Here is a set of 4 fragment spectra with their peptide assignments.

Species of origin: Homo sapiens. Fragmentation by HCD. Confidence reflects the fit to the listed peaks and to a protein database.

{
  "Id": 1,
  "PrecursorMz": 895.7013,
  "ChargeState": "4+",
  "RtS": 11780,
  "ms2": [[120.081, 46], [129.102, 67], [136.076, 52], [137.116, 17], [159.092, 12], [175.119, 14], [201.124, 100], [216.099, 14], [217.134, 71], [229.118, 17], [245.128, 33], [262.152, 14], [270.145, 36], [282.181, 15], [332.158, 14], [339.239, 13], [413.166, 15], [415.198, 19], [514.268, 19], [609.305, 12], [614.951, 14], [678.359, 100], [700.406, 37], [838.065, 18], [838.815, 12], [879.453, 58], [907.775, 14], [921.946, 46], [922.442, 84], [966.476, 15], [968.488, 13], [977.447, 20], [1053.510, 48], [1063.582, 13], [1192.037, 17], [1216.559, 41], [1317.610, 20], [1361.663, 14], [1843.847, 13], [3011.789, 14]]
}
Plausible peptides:
* DLPFSTVVPLKTFYEPGEEITYSC(cam)KPGYVSR [fairly high, 90%]
Theoretical neutral mass: 3578.7643 Da
Taxon: Homo sapiens
Order not fixed by the main ion series: D1-L2, P3-V8, P9-K11, T12-E15, P16-I20, C24-K25, P26-V29
Peak annotations: 201.12 -> a2, 678.36 -> y6, 922.44 -> y16²⁺ 13C, 136.08 -> imm(Y), 1053.51 -> y9, 120.08 -> imm(F), 921.95 -> y16²⁺, 1216.56 -> y10, 245.13 -> y2-NH3, 1317.61 -> y11, 977.45 -> y17-H2O²⁺, 1192.04 -> y20²⁺, 229.12 -> b2, 413.17 -> int(EPGE), 966.48 -> y8, 262.15 -> y2, 332.16 -> int(PFS), 175.12 -> y1, 907.78 -> y23³⁺, 614.95 -> y16³⁺, 339.24 -> int(PLK)

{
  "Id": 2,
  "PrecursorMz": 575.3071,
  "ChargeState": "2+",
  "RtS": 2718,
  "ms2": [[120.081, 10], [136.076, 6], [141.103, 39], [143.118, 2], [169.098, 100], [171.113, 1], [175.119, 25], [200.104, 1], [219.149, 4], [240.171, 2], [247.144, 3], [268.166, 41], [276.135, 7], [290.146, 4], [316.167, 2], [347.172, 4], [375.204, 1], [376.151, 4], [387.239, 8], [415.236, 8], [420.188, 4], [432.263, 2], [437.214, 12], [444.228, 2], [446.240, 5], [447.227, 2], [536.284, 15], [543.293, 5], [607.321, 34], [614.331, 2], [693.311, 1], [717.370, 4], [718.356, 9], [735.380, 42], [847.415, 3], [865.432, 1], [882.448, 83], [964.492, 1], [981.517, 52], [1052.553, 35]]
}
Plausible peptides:
* PAVFQAVFDR [high, 99%]
Theoretical neutral mass: 1148.5978 Da
Taxon: Homo sapiens
Order not fixed by the main ion series: none
Peak annotations: 169.10 -> b2, 882.45 -> y7, 981.52 -> y8, 735.38 -> y6, 268.17 -> b3, 141.10 -> a2, 1052.55 -> y9, 607.32 -> y5, 175.12 -> y1, 536.28 -> y4, 437.21 -> y3, 120.08 -> imm(F), 718.36 -> y6-NH3, 387.24 -> a4, 415.24 -> b4, 276.14 -> int(FQ), 446.24 -> int(AVFQ), 543.29 -> b5, 219.15 -> int(VF-CO), 717.37 -> y6-H2O, 290.15 -> y2, 420.19 -> y3-NH3, 347.17 -> int(FQA), 247.14 -> int(VF), 143.12 -> int(AV-CO), 614.33 -> b6, 240.17 -> a3, 200.10 -> int(QA), 171.11 -> int(AV), 375.20 -> int(VFQ), 964.49 -> y8-NH3

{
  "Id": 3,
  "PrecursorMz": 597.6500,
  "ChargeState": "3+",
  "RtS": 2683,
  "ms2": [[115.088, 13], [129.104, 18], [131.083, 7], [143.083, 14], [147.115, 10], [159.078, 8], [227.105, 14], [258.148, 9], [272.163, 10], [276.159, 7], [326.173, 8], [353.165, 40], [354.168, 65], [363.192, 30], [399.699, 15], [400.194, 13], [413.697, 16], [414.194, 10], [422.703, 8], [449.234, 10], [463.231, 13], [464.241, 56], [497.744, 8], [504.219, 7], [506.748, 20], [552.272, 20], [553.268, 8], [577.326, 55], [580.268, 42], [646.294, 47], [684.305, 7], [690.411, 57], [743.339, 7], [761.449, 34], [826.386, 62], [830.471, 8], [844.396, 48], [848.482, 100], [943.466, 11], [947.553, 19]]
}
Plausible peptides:
* AAMKEDPTVSALLTSEK [high, 99%]
Theoretical neutral mass: 1789.9132 Da
Taxon: Homo sapiens
Order not fixed by the main ion series: M3-D6, P7-T8
Peak annotations: 848.48 -> y8, 826.39 -> b8-H2O, 690.41 -> y6, 464.24 -> y4, 577.33 -> y5, 844.40 -> b8, 646.29 -> b6, 761.45 -> y7, 363.19 -> y3, 506.75 -> b10-H2O²⁺, 947.55 -> y9, 129.10 -> y1-H2O, 413.70 -> b8-H2O²⁺, 143.08 -> b2, 115.09 -> a2, 463.23 -> b9-H2O²⁺, 943.47 -> b9, 147.12 -> y1, 272.16 -> int(SAL), 258.15 -> y2-H2O, 830.47 -> y8-H2O, 422.70 -> b8²⁺, 159.08 -> int(SA), 131.08 -> int(SA-CO), 276.16 -> y2, 504.22 -> int(MKED)

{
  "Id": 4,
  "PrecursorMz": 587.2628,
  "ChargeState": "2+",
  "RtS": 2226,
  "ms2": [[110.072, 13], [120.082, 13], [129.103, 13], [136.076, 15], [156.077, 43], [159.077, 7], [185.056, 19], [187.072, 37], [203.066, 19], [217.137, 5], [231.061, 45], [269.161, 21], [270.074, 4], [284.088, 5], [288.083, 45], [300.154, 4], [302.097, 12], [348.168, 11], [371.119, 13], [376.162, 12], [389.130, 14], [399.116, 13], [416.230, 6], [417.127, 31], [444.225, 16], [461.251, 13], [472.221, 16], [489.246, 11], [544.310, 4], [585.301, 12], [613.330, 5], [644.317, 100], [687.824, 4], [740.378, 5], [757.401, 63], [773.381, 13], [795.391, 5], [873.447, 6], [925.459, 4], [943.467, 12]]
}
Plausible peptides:
* DDGELGGNFLH [high, 99%]
Theoretical neutral mass: 1172.5098 Da
Taxon: Homo sapiens
Order not fixed by the main ion series: G6-N8
Peak annotations: 644.32 -> y6, 757.40 -> y7, 288.08 -> b3, 231.06 -> b2, 156.08 -> y1, 187.07 -> int(GE), 417.13 -> b4, 269.16 -> y2, 203.07 -> a2, 389.13 -> a4, 120.08 -> imm(F), 399.12 -> b4-H2O, 110.07 -> imm(H), 302.10 -> int(DGE), 376.16 -> int(GGNF), 943.47 -> y9, 159.08 -> int(GE-CO), 416.23 -> y3, 740.38 -> y7-NH3, 284.09 -> int(DGE-H2O), 270.07 -> b3-H2O, 300.15 -> int(GEL), 925.46 -> y9-H2O